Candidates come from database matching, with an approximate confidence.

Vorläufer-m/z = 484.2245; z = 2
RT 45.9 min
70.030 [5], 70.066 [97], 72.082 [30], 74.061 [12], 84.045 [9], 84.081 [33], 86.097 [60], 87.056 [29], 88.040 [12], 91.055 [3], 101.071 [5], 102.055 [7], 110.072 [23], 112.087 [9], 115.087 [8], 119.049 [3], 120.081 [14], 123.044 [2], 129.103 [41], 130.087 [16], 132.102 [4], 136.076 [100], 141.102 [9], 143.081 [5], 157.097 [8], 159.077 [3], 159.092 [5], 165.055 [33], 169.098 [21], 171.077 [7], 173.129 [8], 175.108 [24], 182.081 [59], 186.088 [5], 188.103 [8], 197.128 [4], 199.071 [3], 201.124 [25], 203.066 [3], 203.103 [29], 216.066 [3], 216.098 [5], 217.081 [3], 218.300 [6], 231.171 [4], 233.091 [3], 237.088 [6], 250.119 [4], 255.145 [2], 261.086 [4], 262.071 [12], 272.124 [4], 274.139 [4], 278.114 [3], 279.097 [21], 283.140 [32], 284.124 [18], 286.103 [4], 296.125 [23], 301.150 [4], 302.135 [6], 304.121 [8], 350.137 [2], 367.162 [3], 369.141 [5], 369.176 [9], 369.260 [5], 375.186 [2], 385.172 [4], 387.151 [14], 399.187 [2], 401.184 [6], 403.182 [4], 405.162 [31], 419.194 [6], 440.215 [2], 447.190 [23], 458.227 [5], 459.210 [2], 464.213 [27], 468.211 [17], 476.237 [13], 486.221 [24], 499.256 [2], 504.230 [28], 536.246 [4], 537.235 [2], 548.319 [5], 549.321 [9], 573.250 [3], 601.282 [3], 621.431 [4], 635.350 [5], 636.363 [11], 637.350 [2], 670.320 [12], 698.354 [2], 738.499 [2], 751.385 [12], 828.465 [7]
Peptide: TTSDVPANY
Reliability: 0.99
Other contenders: none in contention
PTMs: none | Chemical formula: C41H62N10O17 | Monoisotopic mass: 966.4294 Da | Share of listed intensity explained: 56% | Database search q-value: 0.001 | Protein match: TBC1 domain family member 22B (TBC1D22B, Q9NU19) | Protein's organism: Homo sapiens | Precursor neutral mass: 966.434 Da
Marked peaks:
- y1, 182.08
- y2, 296.13
- y3, 367.16
- y4, 464.21
- b2, 203.10
- b4, 405.16
- b5, 504.23
- b6, 601.28
- y2-H2O, 278.11
- y2-NH3, 279.10
- y3-NH3, 350.14
- y4-NH3, 447.19
- b3-H2O, 272.12
- b4-H2O, 387.15
- b5-H2O, 486.22
- a1, 74.06
- a2, 175.11
- a5, 476.24
- internal-PA-CO, 141.10
- internal-PA, 169.10
- internal-AN, 186.09
- internal-VP, 197.13
- internal-SD, 203.07
- internal-PAN, 283.14
- internal-SDV-H2O, 284.12
- internal-SDV, 302.14
- internal-SDVP, 399.19
- internal-TSDV, 403.18
- imm. P, 70.07
- imm. V, 72.08
- imm. N, 87.06
- imm. D, 88.04
- imm. Y, 136.08

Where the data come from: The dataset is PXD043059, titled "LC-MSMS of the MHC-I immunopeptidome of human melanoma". The analysed material came from Homo sapiens. Conditions of this sample: extract: MHC class I immunoprecipitated peptides. No protease digestion was performed before the peptides were measured. Instrument used: orbitrap.